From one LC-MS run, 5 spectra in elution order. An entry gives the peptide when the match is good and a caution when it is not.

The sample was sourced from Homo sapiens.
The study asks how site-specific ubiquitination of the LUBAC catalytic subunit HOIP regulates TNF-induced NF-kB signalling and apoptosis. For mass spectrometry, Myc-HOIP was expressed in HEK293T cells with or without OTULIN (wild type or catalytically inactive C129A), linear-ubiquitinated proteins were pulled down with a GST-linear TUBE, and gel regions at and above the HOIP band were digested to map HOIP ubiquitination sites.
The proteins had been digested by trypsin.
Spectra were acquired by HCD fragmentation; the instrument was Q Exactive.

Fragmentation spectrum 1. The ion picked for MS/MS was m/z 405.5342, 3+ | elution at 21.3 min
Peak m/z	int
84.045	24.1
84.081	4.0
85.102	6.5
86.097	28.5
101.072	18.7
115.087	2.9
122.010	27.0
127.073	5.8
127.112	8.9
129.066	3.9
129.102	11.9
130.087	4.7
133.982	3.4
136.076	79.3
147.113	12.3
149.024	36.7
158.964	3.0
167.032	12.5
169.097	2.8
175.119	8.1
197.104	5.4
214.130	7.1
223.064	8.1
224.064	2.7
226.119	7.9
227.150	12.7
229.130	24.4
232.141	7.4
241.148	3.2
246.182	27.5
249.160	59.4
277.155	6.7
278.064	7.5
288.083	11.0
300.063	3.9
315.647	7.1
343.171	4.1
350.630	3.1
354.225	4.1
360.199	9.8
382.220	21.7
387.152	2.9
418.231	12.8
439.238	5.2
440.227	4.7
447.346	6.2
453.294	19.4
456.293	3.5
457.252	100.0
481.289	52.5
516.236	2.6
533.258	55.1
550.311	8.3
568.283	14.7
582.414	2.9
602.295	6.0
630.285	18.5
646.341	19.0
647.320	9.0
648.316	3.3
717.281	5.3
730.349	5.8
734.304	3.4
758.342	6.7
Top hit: GRPAVC[+45.9877]QPQGR
Confidence: strong
Other contenders: none close
Source protein: Keratinocyte proline-rich protein (KPRP, Q5T749)
Precursor neutral mass: 1213.581 Da
Annotation:
175.119 y_1
232.141 y_2
360.199 y_3
457.252 y_4
229.130 y_4^2
734.304 y_6
214.130 b_2
382.220 b_4
481.289 b_5
241.148 b_5^2
630.285 b_6
315.647 b_6^2
758.342 b_7
343.171 y_3-17
439.238 y_4-18
440.227 y_4-17
568.283 y_5-17
717.281 y_6-17
197.104 b_2-17
354.225 a_4
453.294 a_5
602.295 a_6
730.349 a_7
84.045 imm(Q-17)
101.072 imm(Q)

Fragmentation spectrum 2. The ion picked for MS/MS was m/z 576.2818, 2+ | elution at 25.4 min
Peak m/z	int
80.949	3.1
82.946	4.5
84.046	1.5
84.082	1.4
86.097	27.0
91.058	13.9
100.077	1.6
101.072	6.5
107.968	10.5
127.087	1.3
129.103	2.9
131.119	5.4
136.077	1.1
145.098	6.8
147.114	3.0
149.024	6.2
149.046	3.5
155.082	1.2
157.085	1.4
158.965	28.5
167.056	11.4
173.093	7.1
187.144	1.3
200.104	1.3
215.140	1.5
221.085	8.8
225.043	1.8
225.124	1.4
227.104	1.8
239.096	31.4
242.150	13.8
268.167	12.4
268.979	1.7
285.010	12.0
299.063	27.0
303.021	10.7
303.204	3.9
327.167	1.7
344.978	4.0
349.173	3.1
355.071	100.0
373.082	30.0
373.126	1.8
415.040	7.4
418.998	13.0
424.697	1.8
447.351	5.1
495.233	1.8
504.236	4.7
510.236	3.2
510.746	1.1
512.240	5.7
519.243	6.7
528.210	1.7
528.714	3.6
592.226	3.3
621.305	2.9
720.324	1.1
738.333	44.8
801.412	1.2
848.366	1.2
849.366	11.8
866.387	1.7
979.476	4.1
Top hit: ATLQPEYSDK
Confidence: strong
Other contenders: none close
Modified residues: none
Calculated mass: 1150.5506 Da
Share of listed intensity explained: 27%
Source protein: DNA polymerase alpha catalytic subunit (POLA1, P09884)
Precursor neutral mass: 1150.549 Da
Annotation:
147.114 y_1
349.173 y_3
512.240 y_4
738.333 y_6
866.387 y_7
979.476 y_8
173.093 b_2
129.103 y_1-18
720.324 y_6-18
849.366 y_7-17
424.697 y_7-18^2
155.082 b_2-18
268.167 b_3-18
145.098 a_2
592.226 internal-PEYSD
84.046 imm(E-18)
84.082 imm(K-17)
86.097 imm(L/I)
101.072 imm(Q)
136.077 imm(Y)

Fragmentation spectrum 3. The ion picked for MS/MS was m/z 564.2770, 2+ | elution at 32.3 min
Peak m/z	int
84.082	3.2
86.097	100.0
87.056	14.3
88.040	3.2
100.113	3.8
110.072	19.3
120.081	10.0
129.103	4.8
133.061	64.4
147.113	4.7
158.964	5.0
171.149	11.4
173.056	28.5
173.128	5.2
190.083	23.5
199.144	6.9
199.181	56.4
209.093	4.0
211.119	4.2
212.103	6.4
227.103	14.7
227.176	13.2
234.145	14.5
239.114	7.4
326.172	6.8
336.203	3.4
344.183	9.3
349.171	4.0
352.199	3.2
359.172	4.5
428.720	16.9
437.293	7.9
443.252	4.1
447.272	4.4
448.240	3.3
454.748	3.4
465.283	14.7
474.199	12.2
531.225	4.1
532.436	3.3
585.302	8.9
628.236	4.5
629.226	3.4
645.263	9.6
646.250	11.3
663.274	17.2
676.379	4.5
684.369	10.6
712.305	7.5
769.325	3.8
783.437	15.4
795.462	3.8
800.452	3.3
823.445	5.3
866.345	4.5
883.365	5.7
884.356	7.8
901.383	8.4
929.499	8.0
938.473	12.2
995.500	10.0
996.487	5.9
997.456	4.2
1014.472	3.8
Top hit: no peptide assigned
Precursor neutral mass: 1126.539 Da

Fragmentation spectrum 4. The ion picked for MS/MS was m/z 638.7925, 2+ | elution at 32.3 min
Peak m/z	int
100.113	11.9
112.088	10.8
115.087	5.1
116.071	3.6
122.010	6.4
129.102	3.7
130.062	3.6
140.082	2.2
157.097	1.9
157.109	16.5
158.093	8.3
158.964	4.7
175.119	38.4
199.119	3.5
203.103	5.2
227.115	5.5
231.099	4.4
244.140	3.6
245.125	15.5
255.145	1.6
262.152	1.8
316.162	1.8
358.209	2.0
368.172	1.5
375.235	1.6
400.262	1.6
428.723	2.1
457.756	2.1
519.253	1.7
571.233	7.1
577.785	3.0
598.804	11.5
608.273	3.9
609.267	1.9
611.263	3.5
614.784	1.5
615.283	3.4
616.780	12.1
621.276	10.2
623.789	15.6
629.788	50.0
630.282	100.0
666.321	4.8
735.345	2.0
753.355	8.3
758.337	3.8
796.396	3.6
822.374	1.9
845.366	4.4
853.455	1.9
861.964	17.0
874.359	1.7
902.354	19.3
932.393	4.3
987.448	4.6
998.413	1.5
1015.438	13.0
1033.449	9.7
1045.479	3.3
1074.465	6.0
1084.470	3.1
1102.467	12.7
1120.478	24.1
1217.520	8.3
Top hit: RSTSSFSC[+45.9877]LSR
Confidence: strong
Other contenders: none close
Source protein: Keratin, type II cytoskeletal 2 epidermal (KRT2, P35908)
Precursor neutral mass: 1275.570 Da
Annotation:
175.119 y_1
262.152 y_2
375.235 y_3
611.263 y_5
758.337 y_6
845.366 y_7
932.393 y_8
1033.449 y_9
1120.478 y_10
244.140 b_2
519.253 b_5
666.321 b_6
753.355 b_7
902.354 b_8
1015.438 b_9
1102.467 b_10
157.109 y_1-18
158.093 y_1-17
245.125 y_2-17
358.209 y_3-17
227.115 b_2-17
735.345 b_7-18
368.172 b_7-18^2
998.413 b_9-17
1084.470 b_10-18
874.359 a_8
629.788 precursor-18^2
630.282 precursor-17^2
112.088 imm(R-17)

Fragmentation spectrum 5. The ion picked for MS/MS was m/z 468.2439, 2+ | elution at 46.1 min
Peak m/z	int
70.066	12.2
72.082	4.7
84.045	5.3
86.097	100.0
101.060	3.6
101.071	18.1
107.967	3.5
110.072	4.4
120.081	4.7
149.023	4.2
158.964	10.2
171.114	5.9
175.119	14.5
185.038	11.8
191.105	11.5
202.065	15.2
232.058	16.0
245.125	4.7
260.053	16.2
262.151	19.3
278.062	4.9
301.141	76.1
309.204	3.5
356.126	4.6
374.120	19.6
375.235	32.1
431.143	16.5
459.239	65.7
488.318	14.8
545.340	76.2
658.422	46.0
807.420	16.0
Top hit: QC[+45.9877]LGLLSR
Confidence: strong
Other contenders: none close
Source protein: Nuclear pore complex protein Nup205 (NUP205, Q92621)
Precursor neutral mass: 934.473 Da
Annotation:
175.119 y_1
262.151 y_2
375.235 y_3
488.318 y_4
545.340 y_5
658.422 y_6
807.420 y_7
278.062 b_2
245.125 y_2-17
260.053 b_2-18
374.120 b_3-17
431.143 b_4-17
101.071 a_1
459.239 precursor-18^2
171.114 internal-LG
84.045 imm(Q-17)
86.097 imm(L/I)